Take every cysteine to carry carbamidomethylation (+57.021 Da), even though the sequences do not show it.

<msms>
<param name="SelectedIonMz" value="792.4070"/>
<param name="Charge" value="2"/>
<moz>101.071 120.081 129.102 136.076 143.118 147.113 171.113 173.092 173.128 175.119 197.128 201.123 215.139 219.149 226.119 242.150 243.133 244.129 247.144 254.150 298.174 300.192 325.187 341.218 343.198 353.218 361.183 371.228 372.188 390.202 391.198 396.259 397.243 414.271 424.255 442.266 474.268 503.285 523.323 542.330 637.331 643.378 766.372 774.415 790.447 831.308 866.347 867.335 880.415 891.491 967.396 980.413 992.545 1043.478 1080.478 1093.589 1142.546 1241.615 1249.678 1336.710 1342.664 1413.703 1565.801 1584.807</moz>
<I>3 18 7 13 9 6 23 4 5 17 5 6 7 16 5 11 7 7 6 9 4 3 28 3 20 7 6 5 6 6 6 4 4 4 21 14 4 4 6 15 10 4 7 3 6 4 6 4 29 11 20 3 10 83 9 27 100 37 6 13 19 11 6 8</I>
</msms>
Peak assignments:
- 136.076: imm. Y
- 143.118: a2
- 171.113: b2
- 173.092: internal-AT
- 173.128: internal-TV-CO
- 175.119: y1
- 201.123: internal-TV
- 226.119: internal-AAT-H2O
- 242.150: b3
- 244.129: internal-AAT
- 300.192: internal-TVV
- 325.187: b4-H2O
- 343.198: b4
- 361.183: y3
- 371.228: internal-ATVV
- 414.271: a5
- 424.255: b5-H2O
- 442.266: b5
- 474.268: y4
- 523.323: b6-H2O
- 637.331: y5
- 766.372: y6
- 880.415: y7
- 1043.478: y8
- 1142.546: y9
- 1241.615: y10
- 1342.664: y11
- 1413.703: y12
Peptide matches:
1. VAATVVYNEYIADR (99%)
Molecular formula: C71H110N18O23 | Calculated mass: 1582.7991 Da | Error: +0.2 ppm | Share of listed intensity explained: 64% | Cleavages seen: 11 of 13 | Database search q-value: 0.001 | Residues the ladder does not order: V1-A2, A12-D13

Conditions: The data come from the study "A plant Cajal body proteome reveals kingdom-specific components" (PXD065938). Species sampled: Nicotiana benthamiana. Recorded for this sample: material: leaf nuclear fractions and isolated Cajal bodies; extract: fluorescence-activated sorted nuclei and particles, crosslink reversed; method: label-free, Orbitrap Exploris 480, top20 HCD; pooled peak list. Digestion protease: trypsin. Fragment peaks have been charge-reduced to 1+ wherever their charge could be determined.